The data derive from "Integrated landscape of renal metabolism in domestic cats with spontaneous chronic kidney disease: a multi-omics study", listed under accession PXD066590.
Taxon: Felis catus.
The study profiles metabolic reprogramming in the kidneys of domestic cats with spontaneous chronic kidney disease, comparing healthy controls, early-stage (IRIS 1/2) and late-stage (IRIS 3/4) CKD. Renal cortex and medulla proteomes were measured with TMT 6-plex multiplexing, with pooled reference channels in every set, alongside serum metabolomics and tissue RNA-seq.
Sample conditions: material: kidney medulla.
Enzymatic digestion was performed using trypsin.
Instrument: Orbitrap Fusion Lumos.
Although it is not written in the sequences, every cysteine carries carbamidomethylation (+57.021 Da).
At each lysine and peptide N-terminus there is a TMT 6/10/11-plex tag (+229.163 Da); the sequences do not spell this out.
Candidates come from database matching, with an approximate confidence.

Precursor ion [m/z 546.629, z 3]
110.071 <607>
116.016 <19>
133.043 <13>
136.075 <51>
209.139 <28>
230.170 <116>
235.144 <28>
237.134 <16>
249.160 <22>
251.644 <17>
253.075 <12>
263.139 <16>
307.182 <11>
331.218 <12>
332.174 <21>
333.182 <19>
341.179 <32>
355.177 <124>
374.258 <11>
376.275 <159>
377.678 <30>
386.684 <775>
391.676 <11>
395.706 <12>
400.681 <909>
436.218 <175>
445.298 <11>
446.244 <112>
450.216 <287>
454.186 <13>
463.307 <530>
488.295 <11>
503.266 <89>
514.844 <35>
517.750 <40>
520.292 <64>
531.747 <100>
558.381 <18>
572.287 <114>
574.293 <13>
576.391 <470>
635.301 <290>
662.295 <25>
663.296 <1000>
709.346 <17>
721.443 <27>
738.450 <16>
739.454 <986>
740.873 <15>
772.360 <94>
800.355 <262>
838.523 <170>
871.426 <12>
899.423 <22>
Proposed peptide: TDGCHVYLSK (high)
PTMs: only the fixed ones | Elemental formula: C66[13C]8H118N16[15N]2O21S | Monoisotopic mass: 1636.8649 Da | Bond coverage: 9 of 9 | Measured neutral mass: 1636.865 Da | Order not shown by the fragments: none
Assigned peaks: 110.07 is imm(H), 133.04 is imm(C(cam)), 136.08 is imm(Y), 209.14 is internal HV-CO, 230.17 is whole tag, 235.14 is internal VY-CO, 237.13 is internal HV, 263.14 is internal VY, 331.22 is b1, 376.28 is y1, 391.68 is b5-H2O 2+, 400.68 is b5 2+, 445.30 is y2-H2O, 446.24 is b2, 450.22 is b6 2+, 454.19 is internal GCHV, 463.31 is y2, 488.30 is y6 2+, 503.27 is b3, 531.75 is b7 2+, 558.38 is y3-H2O, 576.39 is y3, 635.30 is a4, 663.30 is b4, 721.44 is y4-H2O, 739.45 is y4, 772.36 is a5, 800.36 is b5, 838.52 is y5, 871.43 is a6, 899.42 is b6